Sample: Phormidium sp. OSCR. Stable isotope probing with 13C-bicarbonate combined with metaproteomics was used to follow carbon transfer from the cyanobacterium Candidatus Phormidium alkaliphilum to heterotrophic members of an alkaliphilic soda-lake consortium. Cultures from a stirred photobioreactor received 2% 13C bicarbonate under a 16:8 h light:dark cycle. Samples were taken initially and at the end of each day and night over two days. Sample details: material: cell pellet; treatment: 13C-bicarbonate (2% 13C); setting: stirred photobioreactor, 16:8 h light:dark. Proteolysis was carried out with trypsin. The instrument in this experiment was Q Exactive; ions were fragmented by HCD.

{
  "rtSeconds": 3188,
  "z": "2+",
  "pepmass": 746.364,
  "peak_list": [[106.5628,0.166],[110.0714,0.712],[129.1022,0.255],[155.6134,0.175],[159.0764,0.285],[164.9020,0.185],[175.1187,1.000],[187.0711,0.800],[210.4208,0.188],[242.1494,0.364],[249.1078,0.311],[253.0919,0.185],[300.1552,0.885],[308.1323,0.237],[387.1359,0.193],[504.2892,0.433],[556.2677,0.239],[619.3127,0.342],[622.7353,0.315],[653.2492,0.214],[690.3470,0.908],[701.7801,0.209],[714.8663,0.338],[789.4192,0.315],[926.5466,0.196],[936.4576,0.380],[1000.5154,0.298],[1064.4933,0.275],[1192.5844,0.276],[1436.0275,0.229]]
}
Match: DALQQM[Oxidation]VADSNKR, 99%
Formula: C59H102N20O23S
Share of listed intensity explained: 60%
Precursor neutral mass: 1490.713 Da
Residues whose order the peaks leave open: D1-A2, S10-K12
Ion assignments:
175.12  y1
690.35  y6
300.16  b3
187.07  b2
504.29  y4
936.46  y8
242.15  internal LQ
619.31  y5
789.42  y7
1000.52  y9-CH4SO
159.08  a2
1192.58  y10
556.27  b5